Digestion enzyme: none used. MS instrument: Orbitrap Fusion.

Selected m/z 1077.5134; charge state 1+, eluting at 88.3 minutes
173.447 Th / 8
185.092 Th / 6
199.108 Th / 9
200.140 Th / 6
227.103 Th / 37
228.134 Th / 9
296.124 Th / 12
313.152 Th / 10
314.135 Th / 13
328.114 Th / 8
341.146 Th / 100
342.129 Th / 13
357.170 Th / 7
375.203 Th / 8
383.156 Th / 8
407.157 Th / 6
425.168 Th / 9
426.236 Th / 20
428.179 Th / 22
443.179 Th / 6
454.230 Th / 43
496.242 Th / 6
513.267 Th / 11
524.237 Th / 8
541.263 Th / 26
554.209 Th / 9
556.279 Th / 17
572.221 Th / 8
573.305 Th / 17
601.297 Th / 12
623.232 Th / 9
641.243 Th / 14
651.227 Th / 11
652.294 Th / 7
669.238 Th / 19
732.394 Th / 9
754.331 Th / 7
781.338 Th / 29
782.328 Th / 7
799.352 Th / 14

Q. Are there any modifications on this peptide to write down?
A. No, none to report.

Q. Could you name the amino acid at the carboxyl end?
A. Leucine or isoleucine (L/I).

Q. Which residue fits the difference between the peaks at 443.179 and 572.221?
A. The peaks are 129.042 apart, matching glutamate (E) with residue mass 129.043.

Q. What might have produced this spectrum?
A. EESPENLFL
Probability correct: 90%
Other possibilities: QVEPESEFI - 5%
Different peptides fit this precursor.

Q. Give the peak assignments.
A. {"b7-H2O": 781.34, "b6-NH3": 669.24, "b7": 799.35, "y6": 732.39, "b5-H2O": 554.21, "b4-H2O": 425.17, "b5": 572.22, "b7-NH3": 782.33, "b4": 443.18}